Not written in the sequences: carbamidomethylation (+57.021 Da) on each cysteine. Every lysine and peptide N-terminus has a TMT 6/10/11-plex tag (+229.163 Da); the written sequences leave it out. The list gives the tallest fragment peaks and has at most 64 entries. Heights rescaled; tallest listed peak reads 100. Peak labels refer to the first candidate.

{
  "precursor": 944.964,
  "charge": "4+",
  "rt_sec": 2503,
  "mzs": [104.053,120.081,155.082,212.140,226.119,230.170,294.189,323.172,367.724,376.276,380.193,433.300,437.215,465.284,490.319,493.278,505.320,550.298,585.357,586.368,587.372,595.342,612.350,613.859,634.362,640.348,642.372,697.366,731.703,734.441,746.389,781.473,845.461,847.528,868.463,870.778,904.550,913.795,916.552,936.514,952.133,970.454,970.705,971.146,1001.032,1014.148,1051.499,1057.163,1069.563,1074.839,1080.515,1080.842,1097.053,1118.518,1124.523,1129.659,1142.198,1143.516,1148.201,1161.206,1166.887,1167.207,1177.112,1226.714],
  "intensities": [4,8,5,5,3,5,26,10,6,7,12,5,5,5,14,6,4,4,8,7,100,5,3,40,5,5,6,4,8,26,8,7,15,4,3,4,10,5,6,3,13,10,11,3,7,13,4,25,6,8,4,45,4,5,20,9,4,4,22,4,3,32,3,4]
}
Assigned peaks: 376.276 y1, 505.320 y2, 634.362 y3, 868.463 y5, 1143.516 y7, 595.342 b3, 1097.053 b18++, 731.703 b18+++, 970.454 b24+++, 120.081 F immonium, 230.170 intact tag
Ranking:
  HIDIHPENTHILDGNAADLQAECDSFEEK, highly likely
Modifications: only the fixed ones
Formula: C156[13C]8H252N42[15N]2O56S
Share of listed intensity explained: 9%
Bond coverage: 7 of 28
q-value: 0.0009
Residues whose order the peaks leave open: H1-D3, I4-D18, L19-E22, C23-D24, S25-F26

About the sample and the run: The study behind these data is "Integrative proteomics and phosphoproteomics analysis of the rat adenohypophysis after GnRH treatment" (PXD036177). Species of origin: Rattus norvegicus. The sample: material: adenohypophysis; multiplexed conditions: negative control and GnRH (gonadorelin) treated. For digestion, trypsin was used. How were the spectra acquired? On Q Exactive HF, using HCD.